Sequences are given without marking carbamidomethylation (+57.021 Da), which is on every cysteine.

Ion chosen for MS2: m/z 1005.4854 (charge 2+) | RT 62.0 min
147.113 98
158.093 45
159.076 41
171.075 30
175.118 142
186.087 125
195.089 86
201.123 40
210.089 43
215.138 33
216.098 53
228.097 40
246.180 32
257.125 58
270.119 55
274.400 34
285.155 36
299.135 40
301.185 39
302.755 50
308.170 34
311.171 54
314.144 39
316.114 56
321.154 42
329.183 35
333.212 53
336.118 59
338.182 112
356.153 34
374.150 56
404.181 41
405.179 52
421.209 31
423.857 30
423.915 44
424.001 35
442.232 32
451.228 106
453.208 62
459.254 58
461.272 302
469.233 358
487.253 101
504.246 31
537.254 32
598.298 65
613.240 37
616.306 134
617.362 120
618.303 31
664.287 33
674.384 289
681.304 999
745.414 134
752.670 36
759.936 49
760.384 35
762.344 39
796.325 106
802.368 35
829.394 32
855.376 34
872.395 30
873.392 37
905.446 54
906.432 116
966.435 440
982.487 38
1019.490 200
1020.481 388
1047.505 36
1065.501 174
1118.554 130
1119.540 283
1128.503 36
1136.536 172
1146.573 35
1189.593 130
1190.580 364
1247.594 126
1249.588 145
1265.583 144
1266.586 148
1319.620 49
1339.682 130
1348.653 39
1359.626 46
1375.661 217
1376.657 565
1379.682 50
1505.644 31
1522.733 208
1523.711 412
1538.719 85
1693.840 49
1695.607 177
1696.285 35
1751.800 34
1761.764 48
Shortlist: {"GTSAGLFGEAVN(deam)CAGGVGASVK": "high, 98%"}
Modifications: deamidation on N12; Elemental formula: C84H136N24O31S; Precursor mass error: +1.9 ppm; Share of listed intensity explained: 41%; Cleavages seen: 16 of 21; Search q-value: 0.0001; Measured neutral mass: 2008.956 Da; Order not shown by the fragments: G1-T2, S3-A4, G5-L6, G16-V17, G18-A19
Assigned peaks: y1 +K = 147.113; y2 +V = 246.180; y3 +S = 333.212; y5 +GA = 461.272; y7 +GV = 617.362; y8 +G = 674.384; y9 +A = 745.414; y10 +C = 905.446; y11 +N(deam) = 1020.481; y12 +V = 1119.540; y13 +A = 1190.580; y14 +E = 1319.620; y15 +G = 1376.657; y16 +F = 1523.711; y18 +GL = 1693.840; b2 +GT = 159.076; b6 = 487.253; y15-NH3 = 1359.626; b3-H2O = 228.097; b4-H2O = 299.135; b5-H2O = 356.153; b6-H2O = 469.233; b7-H2O = 616.306; b9-H2O = 802.368; a6 = 459.254; internal AGG = 186.087; internal SAG = 216.098; internal AGGV = 285.155; internal SAGL = 329.183; internal FGEA = 405.179

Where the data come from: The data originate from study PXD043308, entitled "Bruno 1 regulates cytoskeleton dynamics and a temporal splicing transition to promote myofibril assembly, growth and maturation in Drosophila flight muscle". The origin of the sample is Drosophila melanogaster. Experimental condition: material: flight muscle. The proteins underwent trypsin digestion. The spectra come from Q Exactive HF, and fragmentation was by HCD.